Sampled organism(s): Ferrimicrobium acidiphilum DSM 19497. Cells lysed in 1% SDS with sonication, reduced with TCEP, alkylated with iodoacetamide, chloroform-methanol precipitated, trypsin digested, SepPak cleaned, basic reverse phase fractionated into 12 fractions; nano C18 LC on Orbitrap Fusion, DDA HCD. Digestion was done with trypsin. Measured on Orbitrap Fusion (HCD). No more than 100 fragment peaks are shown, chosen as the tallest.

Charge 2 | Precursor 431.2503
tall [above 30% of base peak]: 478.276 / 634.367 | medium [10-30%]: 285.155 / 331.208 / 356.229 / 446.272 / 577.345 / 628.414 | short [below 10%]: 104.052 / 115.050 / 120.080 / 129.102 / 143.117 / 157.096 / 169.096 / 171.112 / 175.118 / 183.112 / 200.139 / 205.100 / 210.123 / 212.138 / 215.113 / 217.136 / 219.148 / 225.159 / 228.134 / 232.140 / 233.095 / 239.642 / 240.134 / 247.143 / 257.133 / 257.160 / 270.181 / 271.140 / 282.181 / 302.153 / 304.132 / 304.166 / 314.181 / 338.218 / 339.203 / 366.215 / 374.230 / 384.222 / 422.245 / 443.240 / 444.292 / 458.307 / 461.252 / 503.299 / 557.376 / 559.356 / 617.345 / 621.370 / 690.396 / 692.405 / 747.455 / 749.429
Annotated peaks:
* 175.118 = y1 +R
* 232.140 = y2 +G
* 331.208 = y3 +V
* 478.276 = y4 +F
* 239.642 = y4++
* 577.345 = y5 +V
* 634.367 = y6 +G
* 747.455 = y7 +L
* 374.230 = y7++
* 115.050 = b2 +GG
* 228.134 = b3 +L
* 285.155 = b4 +G
* 384.222 = b5 +V
* 215.113 = y2-NH3
* 314.181 = y3-NH3
* 461.252 = y4-NH3
* 617.345 = y6-NH3
* 210.123 = b3-H2O
* 366.215 = b5-H2O
* 200.139 = a3
* 257.160 = a4
* 356.229 = a5
* 422.245 = prec-H2O++
* 129.102 = internal GV-CO
* 143.117 = internal GL-CO
* 157.096 = internal GV
* 171.112 = internal GL
* 219.148 = internal VF-CO
* 247.143 = internal VF
* 270.181 = internal LGV
* 304.166 = internal GVF
* 120.080 = F immonium
Candidate: GGLGVFVGR
Confidence: confident
PTMs: none | Formula: C39H64N12O10 | Calculated mass: 860.4868 Da | Precursor error: -0.9 ppm | Share of listed intensity explained: 73% | Bond coverage: 7 of 8 | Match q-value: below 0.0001
Probably mixed in: TMALLGVR (2+), giving b2 233.095, b3 304.132, y4 444.292, y5 557.376, y6 628.414